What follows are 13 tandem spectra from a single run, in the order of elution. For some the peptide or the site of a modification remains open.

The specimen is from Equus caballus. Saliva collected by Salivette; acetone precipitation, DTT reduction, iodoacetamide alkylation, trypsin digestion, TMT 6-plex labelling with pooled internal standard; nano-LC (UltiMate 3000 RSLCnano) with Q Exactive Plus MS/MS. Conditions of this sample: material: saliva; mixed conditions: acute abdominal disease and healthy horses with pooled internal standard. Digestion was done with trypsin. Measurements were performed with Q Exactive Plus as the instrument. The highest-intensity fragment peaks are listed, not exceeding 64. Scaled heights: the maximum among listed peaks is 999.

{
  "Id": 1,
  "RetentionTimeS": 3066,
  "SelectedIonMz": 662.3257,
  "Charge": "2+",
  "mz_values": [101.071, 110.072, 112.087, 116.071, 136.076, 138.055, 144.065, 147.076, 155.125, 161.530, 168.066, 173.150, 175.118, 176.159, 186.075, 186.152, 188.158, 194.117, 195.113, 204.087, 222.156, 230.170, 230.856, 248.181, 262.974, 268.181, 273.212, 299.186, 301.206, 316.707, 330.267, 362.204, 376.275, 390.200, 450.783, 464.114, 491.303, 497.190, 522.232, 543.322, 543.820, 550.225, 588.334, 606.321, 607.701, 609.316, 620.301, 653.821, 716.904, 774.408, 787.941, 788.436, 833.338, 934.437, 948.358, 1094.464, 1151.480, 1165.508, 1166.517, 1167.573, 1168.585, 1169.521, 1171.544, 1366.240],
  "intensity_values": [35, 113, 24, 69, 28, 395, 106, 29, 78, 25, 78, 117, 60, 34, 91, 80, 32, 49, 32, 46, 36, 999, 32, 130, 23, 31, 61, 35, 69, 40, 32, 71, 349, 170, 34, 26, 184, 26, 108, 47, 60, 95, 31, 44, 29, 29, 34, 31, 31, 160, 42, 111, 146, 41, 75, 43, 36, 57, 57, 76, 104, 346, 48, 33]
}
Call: (tmt)-C(cam)C(cam)PADDK(tmt)
Estimated probability: 0.95
Other candidates: none in contention
Mods: a TMT 6/10/11-plex tag on the N-terminus, carbamidomethylation on C1, carbamidomethylation on C2 and a TMT 6/10/11-plex tag on K7; Share of listed intensity explained: 42%
Ions assigned: y1 = 376.275 | y2 = 491.303 | y3 = 606.321 | y5 = 774.408 | y6 = 934.437 | b1 = 390.200 | b2 = 550.225 | b5 = 833.338 | b6 = 948.358 | a1 = 362.204 | a2 = 522.232 | cleaved tag = 230.170

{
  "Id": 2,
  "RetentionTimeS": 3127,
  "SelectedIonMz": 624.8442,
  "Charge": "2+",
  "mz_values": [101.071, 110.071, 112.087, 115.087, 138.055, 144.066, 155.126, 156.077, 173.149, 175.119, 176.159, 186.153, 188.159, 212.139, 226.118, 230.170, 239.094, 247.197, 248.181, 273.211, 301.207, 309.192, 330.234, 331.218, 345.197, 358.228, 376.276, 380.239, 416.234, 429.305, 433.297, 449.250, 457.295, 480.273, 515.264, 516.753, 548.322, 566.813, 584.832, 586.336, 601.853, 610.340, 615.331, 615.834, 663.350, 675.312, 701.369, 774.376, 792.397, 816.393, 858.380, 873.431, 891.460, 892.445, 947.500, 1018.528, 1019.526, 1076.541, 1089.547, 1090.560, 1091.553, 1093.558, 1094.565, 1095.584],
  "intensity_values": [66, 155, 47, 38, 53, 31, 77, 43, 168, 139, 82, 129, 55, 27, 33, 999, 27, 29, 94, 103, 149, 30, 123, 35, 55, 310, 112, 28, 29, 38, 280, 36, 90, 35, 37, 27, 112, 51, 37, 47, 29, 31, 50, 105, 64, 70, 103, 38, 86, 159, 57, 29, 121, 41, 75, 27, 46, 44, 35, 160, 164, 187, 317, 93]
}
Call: (tmt)-QVEDDGK(tmt)
Estimated probability: 0.99
Other candidates: none in contention
Mods: a TMT 6/10/11-plex tag on the N-terminus and a TMT 6/10/11-plex tag on K7; Share of listed intensity explained: 46%
Ions assigned: y1 = 376.276 | y2 = 433.297 | y3 = 548.322 | y4 = 663.350 | y5 = 792.397 | y6 = 891.460 | b1 = 358.228 | b2 = 457.295 | b3 = 586.336 | b4 = 701.369 | b5 = 816.393 | y5-H2O = 774.376 | a1 = 330.234 | a2 = 429.305 | precursor-H2O++ = 615.834 | imm Q = 101.071 | cleaved tag = 230.170

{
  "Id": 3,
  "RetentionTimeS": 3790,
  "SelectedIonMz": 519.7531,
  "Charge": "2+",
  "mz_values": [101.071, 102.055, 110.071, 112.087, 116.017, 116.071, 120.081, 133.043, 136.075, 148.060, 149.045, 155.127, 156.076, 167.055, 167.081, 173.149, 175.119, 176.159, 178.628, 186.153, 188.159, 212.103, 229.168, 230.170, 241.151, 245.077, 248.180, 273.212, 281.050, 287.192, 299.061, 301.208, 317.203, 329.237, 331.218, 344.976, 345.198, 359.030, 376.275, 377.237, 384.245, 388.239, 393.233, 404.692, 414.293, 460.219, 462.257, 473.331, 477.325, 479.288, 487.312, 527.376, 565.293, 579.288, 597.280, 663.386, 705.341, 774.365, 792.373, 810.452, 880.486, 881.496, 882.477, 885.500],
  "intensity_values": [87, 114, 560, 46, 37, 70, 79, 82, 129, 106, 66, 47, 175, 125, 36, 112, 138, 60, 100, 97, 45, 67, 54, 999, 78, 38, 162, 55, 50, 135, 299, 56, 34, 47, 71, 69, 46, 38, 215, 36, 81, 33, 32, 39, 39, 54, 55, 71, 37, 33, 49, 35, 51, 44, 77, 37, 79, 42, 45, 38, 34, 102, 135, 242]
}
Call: (tmt)-TMQDSVE
Estimated probability: 0.70
Other candidates: none in contention
Ions assigned: y1 = 148.060 | b1 = 331.218 | b2 = 462.257 | b4 = 705.341 | b5 = 792.373 | b5-H2O = 774.365 | imm Q = 101.071 | imm E = 102.055 | cleaved tag = 230.170

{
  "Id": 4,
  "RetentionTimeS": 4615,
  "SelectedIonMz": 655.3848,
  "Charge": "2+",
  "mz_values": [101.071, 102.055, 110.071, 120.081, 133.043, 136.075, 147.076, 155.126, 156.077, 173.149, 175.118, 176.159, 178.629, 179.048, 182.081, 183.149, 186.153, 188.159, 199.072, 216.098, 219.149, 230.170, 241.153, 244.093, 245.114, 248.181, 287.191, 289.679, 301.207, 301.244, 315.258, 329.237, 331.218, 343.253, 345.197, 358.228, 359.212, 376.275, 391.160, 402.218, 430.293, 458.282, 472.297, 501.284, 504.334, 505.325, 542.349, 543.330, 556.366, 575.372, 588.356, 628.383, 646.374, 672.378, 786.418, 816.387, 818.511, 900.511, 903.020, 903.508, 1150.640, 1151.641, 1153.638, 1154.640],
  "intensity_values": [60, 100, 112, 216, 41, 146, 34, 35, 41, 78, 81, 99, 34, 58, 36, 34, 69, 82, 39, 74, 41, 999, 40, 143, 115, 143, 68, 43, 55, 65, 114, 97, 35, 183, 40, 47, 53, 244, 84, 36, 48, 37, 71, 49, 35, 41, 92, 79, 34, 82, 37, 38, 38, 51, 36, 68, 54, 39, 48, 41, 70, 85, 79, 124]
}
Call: no reliable match

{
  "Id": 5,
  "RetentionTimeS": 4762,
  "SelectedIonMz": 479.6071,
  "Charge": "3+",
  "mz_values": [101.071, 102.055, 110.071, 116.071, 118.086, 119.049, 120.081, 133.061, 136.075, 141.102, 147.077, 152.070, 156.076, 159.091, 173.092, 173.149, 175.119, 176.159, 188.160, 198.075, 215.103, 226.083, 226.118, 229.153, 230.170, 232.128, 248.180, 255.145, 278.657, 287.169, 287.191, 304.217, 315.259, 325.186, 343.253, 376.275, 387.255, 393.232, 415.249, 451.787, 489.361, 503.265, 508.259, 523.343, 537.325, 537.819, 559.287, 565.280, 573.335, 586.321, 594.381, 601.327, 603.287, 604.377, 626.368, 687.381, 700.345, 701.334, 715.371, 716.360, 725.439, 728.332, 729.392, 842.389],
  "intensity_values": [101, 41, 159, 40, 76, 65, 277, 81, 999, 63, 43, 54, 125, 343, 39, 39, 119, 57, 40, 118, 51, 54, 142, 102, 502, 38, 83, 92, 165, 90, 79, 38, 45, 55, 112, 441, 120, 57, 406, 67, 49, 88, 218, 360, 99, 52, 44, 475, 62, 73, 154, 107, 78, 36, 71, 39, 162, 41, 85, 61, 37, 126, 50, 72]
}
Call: (tmt)-GQWNQAFK(tmt)
Estimated probability: 0.99
Other candidates: none in contention
Mods: a TMT 6/10/11-plex tag on the N-terminus and a TMT 6/10/11-plex tag on K8; Share of listed intensity explained: 38%
Ions assigned: y1 = 376.275 | y2 = 523.343 | y3 = 594.381 | b1 = 287.191 | b2 = 415.249 | b3 = 601.327 | b4 = 715.371 | y6-NH3++ = 503.265 | a2 = 387.255 | a3 = 573.335 | imm Q = 101.071 | imm F = 120.081 | imm W = 159.091 | cleaved tag = 230.170

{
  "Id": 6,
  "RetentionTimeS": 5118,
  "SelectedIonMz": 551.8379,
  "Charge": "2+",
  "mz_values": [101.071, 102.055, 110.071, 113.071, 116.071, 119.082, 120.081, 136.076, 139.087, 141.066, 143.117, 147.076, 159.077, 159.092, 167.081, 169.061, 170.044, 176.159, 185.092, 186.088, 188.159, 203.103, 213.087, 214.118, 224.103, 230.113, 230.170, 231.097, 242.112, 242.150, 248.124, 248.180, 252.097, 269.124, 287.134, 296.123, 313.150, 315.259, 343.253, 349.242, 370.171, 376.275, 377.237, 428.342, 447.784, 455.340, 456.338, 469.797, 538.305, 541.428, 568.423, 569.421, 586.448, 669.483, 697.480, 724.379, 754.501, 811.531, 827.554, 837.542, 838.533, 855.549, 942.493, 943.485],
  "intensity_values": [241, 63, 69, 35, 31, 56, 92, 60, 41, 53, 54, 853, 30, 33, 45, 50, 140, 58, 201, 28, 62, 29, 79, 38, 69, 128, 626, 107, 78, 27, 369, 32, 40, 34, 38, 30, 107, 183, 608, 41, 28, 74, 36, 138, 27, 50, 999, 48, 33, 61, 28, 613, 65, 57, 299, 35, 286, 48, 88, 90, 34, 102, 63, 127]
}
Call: (tmt)-LIIQGTTQ
Estimated probability: 0.99
Other candidates: none in contention
Mods: a TMT 6/10/11-plex tag on the N-terminus; Share of listed intensity explained: 75%
Ions assigned: y1 = 147.076 | y2 = 248.124 | b1 = 343.253 | b2 = 456.338 | b3 = 569.421 | b4 = 697.480 | b5 = 754.501 | b6 = 855.549 | y2-H2O = 230.113 | y2-NH3 = 231.097 | b6-H2O = 837.542 | a1 = 315.259 | a2 = 428.342 | a3 = 541.428 | a4 = 669.483 | a6 = 827.554 | internal GT-H2O = 141.066 | internal GT = 159.077 | internal TT-H2O = 185.092 | internal QG = 186.088 | internal TT = 203.103 | internal IQ = 242.150 | internal QGT-H2O = 269.124 | internal QGT = 287.134 | imm Q = 101.071 | cleaved tag = 230.170

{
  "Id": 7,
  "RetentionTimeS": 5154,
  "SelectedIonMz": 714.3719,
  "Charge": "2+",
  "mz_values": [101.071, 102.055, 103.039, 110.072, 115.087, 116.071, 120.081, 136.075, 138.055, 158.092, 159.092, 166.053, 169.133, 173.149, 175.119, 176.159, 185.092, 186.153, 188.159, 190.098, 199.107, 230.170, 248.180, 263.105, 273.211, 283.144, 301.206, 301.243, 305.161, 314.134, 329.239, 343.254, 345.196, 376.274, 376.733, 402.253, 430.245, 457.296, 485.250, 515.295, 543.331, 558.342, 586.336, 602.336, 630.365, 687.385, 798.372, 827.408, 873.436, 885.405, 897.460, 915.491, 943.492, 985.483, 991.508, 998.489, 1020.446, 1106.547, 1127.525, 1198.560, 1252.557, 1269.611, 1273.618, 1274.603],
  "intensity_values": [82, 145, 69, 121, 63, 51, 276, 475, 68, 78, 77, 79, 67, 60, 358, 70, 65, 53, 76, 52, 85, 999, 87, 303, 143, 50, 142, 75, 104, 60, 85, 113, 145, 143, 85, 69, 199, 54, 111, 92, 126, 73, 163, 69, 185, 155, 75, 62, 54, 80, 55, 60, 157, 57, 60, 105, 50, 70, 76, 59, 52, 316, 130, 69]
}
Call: (tmt)-AELSPSEYFR
Estimated probability: 0.99
Other candidates: none in contention
Mods: a TMT 6/10/11-plex tag on the N-terminus; Share of listed intensity explained: 52%
Ions assigned: y1 = 175.119 | y3 = 485.250 | y6 = 798.372 | y7 = 885.405 | y8 = 998.489 | y9 = 1127.525 | b1 = 301.206 | b2 = 430.245 | b3 = 543.331 | b4 = 630.365 | b7 = 943.492 | b8 = 1106.547 | y1-NH3 = 158.092 | y2-NH3 = 305.161 | a1 = 273.211 | a2 = 402.253 | a7 = 915.491 | internal PSE = 314.134 | imm E = 102.055 | imm F = 120.081 | imm Y = 136.075 | cleaved tag = 230.170

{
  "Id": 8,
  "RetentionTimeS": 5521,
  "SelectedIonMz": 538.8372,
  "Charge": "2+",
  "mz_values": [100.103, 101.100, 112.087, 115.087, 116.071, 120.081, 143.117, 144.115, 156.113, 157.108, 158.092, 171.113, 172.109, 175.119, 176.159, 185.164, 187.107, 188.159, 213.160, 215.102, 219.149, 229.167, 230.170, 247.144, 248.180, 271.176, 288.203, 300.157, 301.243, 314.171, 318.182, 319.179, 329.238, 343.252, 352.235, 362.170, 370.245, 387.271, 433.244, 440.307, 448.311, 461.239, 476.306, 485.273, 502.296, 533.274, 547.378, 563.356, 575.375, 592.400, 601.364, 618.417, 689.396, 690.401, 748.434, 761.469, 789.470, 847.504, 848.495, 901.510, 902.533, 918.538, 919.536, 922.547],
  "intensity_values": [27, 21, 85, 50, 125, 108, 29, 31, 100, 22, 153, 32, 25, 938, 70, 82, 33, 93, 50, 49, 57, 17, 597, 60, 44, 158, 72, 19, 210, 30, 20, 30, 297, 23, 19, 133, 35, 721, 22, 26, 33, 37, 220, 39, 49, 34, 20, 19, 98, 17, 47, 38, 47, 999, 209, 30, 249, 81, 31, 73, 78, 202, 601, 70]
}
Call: (tmt)-VFVDVIR
Estimated probability: 0.99
Other candidates: none in contention
Mods: a TMT 6/10/11-plex tag on the N-terminus; Share of listed intensity explained: 74%
Ions assigned: y1 = 175.119 | y2 = 288.203 | y3 = 387.271 | y4 = 502.296 | y5 = 601.364 | y6 = 748.434 | b1 = 329.238 | b2 = 476.306 | b3 = 575.375 | b4 = 690.401 | b5 = 789.470 | y1-H2O = 157.108 | y1-NH3 = 158.092 | y2-NH3 = 271.176 | y3-NH3 = 370.245 | y4-NH3 = 485.273 | a1 = 301.243 | a2 = 448.311 | a3 = 547.378 | a5 = 761.469 | internal VI-CO = 185.164 | internal VD-CO = 187.107 | internal VI = 213.160 | internal VD = 215.102 | internal FV-CO = 219.149 | internal FV = 247.144 | internal VDV = 314.171 | internal FVD = 362.170 | internal FVDV = 461.239 | imm R-NH3 = 112.087 | imm F = 120.081 | cleaved tag = 230.170

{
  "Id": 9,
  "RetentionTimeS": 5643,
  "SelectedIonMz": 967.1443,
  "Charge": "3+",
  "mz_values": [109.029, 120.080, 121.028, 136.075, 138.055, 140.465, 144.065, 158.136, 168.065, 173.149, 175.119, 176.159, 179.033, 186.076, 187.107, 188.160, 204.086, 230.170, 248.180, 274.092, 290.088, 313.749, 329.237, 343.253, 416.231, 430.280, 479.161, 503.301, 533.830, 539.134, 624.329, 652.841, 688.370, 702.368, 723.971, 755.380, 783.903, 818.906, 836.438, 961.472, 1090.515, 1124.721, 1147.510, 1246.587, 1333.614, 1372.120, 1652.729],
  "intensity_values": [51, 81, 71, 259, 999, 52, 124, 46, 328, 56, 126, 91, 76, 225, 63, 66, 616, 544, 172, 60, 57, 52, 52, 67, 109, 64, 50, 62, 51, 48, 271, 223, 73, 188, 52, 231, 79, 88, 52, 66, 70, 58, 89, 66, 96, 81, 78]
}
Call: (tmt)-ADK(tmt)TEEDGVYSVNYDGYNVFR
Estimated probability: 0.90
Other candidates: none in contention
Mods: a TMT 6/10/11-plex tag on the N-terminus and a TMT 6/10/11-plex tag on K3; Share of listed intensity explained: 38%
Ions assigned: y1 = 175.119 | y6 = 755.380 | y9 = 1147.510 | y10 = 1246.587 | y11 = 1333.614 | b2 = 416.231 | b7++ = 624.329 | b8++ = 652.841 | b9++ = 702.368 | b10++ = 783.903 | b11-NH3++ = 818.906 | precursor-NH3+++ = 961.472 | imm F = 120.080 | imm Y = 136.075 | cleaved tag = 230.170

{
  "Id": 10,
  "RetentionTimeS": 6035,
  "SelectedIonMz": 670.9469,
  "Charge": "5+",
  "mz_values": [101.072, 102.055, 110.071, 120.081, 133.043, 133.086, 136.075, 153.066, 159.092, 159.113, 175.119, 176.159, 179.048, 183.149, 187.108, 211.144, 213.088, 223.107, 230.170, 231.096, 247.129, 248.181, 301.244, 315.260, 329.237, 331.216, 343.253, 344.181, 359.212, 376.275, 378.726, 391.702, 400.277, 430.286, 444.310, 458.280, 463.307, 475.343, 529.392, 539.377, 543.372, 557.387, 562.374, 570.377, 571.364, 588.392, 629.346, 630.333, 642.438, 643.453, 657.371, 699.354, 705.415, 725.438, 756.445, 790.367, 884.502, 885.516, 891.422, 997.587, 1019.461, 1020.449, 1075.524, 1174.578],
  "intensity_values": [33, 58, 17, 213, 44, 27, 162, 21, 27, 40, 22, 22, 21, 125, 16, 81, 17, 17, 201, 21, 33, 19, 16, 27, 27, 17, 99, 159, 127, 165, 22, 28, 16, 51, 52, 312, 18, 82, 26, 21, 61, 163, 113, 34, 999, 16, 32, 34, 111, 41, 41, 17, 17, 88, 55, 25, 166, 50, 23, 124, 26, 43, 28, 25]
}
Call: (tmt)-VN(deam)GEC(cam)TEFSVVADK(tmt)TEEDGVYSVK(tmt)
Estimated probability: 0.75
Other candidates: (tmt)-VNGEC(cam)TEFSVVADK(tmt)TEEDGVYSVK(tmt) as its M+1 isotope (confidence 0.10)
Deamidation and a 13C precursor both add about 1 Da.
Ions assigned (top candidate): y1 = 376.275 | y2 = 475.343 | y3 = 562.374 | y4 = 725.438 | b1 = 329.237 | b4 = 630.333 | b5 = 790.367 | b7 = 1020.449 | a1 = 301.244 | imm E = 102.055 | imm F = 120.081 | imm C(cam) = 133.043 | imm Y = 136.075 | cleaved tag = 230.170

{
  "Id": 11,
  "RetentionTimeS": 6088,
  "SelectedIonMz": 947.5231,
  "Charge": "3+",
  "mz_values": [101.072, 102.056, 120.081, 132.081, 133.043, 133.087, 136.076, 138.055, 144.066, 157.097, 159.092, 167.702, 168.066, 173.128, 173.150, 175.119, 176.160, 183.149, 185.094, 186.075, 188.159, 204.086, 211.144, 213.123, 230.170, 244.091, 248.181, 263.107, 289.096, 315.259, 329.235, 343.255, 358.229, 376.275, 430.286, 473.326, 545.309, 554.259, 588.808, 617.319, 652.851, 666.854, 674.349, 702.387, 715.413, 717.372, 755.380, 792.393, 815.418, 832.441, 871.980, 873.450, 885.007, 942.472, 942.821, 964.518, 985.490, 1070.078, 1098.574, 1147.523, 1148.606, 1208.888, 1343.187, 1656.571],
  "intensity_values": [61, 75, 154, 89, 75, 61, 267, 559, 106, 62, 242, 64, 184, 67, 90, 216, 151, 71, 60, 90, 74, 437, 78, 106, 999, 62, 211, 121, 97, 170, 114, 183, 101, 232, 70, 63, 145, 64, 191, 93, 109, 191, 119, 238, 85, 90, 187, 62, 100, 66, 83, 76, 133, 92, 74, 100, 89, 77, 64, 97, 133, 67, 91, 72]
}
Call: (tmt)-ISN(deam)GNIQDLK(tmt)AELAPDGQGATLR
Estimated probability: 0.80
Other candidates: none in contention
Ions assigned: y1 = 175.119 | y7 = 702.387 | y10 = 985.490 | y11 = 1098.574 | y15++ = 885.007 | y20++ = 1148.606 | b1 = 343.255 | b2 = 430.286 | b3 = 545.309 | b12++ = 871.980 | b16++ = 1070.078 | a1 = 315.259 | imm Q = 101.072 | imm E = 102.056 | cleaved tag = 230.170

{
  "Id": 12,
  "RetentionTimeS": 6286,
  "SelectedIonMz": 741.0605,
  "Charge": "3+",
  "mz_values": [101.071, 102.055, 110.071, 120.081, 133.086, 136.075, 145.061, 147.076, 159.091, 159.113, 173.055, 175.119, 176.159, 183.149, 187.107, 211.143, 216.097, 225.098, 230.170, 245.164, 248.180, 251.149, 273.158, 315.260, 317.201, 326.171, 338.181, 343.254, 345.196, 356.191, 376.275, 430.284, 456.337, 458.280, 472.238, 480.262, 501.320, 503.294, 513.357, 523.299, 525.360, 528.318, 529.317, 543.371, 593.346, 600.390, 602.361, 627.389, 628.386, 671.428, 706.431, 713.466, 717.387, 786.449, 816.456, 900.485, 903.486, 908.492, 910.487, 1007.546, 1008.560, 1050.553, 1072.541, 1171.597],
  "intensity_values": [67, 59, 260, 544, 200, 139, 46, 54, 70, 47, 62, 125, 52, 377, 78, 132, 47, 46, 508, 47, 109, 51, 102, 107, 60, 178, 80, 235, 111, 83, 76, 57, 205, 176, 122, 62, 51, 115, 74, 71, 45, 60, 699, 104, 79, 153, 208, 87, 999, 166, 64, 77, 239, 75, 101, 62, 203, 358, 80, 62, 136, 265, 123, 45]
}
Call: (tmt)-ILSQN(deam)NN(deam)GVFSVDVTNLR
Estimated probability: 0.80
Other candidates: (tmt)-ILSQNN(deam)N(deam)GVFSVDVTNLR (confidence 0.10)
Same sequence; the site is what is uncertain.
Ions assigned (top candidate): y1 = 175.119 | y4 = 503.294 | y5 = 602.361 | y6 = 717.387 | y7 = 816.456 | y8 = 903.486 | y9 = 1050.553 | b1 = 343.254 | b2 = 456.337 | b3 = 543.371 | b4 = 671.428 | b5 = 786.449 | b8 = 1072.541 | b3-H2O = 525.360 | a1 = 315.260 | imm Q = 101.071 | imm F = 120.081 | cleaved tag = 230.170

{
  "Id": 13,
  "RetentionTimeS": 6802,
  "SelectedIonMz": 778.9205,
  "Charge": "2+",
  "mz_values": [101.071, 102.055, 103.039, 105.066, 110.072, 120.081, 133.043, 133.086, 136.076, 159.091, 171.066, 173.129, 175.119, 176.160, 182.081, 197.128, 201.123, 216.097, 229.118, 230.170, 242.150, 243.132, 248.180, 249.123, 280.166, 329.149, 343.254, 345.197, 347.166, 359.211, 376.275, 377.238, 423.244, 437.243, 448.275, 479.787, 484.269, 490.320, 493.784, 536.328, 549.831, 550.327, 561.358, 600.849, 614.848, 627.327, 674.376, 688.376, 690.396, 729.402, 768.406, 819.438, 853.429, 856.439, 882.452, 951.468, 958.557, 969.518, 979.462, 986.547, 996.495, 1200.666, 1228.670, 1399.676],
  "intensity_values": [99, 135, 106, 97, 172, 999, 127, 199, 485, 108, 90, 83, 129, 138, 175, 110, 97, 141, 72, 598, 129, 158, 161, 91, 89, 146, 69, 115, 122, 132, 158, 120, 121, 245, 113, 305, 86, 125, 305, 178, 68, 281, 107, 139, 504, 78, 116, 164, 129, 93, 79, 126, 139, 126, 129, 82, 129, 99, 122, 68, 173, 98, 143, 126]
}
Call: (tmt)-DRPFQLLEFY
Estimated probability: 0.99
Other candidates: none in contention
Mods: a TMT 6/10/11-plex tag on the N-terminus; Share of listed intensity explained: 45%
Ions assigned: y1 = 182.081 | y2 = 329.149 | b1 = 345.197 | b5++ = 437.243 | b6 = 986.547 | b6++ = 493.784 | b7++ = 550.327 | b8 = 1228.670 | b8++ = 614.848 | b9++ = 688.376 | b2-NH3 = 484.269 | b5-NH3 = 856.439 | imm Q = 101.071 | imm E = 102.055 | imm F = 120.081 | imm Y = 136.076 | cleaved tag = 230.170